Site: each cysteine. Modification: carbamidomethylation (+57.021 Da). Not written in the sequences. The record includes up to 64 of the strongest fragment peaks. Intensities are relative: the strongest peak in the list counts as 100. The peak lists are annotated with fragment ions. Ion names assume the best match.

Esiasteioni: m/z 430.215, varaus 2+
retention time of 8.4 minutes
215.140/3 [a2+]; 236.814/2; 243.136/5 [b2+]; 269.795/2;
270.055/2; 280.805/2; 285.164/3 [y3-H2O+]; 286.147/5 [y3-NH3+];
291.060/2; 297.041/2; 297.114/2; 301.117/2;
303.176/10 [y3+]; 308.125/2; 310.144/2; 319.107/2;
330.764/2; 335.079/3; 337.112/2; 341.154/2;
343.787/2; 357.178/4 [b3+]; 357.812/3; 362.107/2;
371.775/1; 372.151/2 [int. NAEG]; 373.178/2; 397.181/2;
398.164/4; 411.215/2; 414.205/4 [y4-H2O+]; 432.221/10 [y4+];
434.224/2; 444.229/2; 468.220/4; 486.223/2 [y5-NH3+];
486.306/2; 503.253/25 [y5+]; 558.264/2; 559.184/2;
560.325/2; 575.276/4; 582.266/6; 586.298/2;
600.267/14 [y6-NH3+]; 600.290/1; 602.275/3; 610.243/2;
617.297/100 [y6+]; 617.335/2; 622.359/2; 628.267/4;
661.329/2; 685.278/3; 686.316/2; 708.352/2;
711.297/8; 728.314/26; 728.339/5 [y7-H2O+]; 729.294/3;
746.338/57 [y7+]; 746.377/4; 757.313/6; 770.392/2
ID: LENAEGAR (prob. 99%)
Molecular formula: C34H58N12O14 | Monoisotopic mass: 858.4195 Da | Matched intensity: 63% | Bond coverage: 5 of 7 | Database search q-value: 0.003 | Species: Bos taurus | Measured neutral mass: 858.415 Da | Termini: one end was not made by the enzyme

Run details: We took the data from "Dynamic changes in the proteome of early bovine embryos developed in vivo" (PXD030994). Organism of origin: Bos taurus. Experimental condition: strain: Holstein (donor dams); material: pooled embryos; setting: developed in vivo; time: blastocyst. Protein digestion was performed with trypsin. MS instrument: timsTOF Pro.